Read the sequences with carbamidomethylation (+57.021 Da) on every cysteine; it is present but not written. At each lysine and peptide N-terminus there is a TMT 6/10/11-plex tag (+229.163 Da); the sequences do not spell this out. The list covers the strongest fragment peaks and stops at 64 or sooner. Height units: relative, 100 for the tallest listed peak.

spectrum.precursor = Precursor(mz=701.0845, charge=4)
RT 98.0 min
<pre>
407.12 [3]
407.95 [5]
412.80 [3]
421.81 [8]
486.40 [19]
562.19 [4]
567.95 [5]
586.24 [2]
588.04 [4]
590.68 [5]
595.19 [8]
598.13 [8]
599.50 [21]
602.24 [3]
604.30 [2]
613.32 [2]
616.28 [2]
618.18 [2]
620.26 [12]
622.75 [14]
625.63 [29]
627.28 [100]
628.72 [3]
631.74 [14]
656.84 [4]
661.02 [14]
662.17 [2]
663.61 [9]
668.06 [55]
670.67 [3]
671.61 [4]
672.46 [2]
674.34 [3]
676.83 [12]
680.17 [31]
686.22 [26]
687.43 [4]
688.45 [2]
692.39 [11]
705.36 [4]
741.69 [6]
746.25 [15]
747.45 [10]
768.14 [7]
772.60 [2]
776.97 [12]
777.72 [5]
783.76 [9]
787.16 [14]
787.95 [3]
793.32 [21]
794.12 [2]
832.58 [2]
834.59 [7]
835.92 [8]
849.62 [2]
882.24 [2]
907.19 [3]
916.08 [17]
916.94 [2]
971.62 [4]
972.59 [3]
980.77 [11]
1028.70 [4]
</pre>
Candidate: CLTTHEYDGQKTYPSHQYD [99%]
PTMs: only the fixed ones
Elemental formula: C117[13C]8H183N29[15N]2O40S
Calculated mass: 2800.3168 Da
Share of listed intensity explained: 30%
Bond coverage: 11 of 18
Protein match: Biliverdin reductase B (Flavin reductase (NADPH)) (Predicted), isoform CRA_c (Blvrb_predicted, A6J9C7)
Residues: 158-176
Measured neutral mass: 2800.309 Da
Residues whose order the peaks leave open: C1-T3, G9-K11, T12-Y13, P14-S15, Y18-D19
Identified fragments:
407.12	y3-18
486.40	b6^2
562.19	y4
598.13	b11^3
604.30	b3
680.17	b13-18^3
686.22	b13^3
705.36	b4
746.25	y6
776.97	y11^2
793.32	b16^3
834.59	y12^2
835.92	b17^3
916.08	y13^2
980.77	y14^2
1028.70	b13^2

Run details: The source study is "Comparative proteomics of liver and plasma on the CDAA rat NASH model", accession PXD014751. The sample was obtained from Rattus norvegicus. Recorded for this sample: strain: Han Wistar (RjHan:WI); time: 12 weeks on diet; diet: CDAA and CSAA animals mixed in one TMT plex. Digestion was done with trypsin. Peptides were fragmented with CID and the spectra were recorded on Orbitrap Fusion Lumos. The fragment scans are low resolution (about ±0.5 m/z).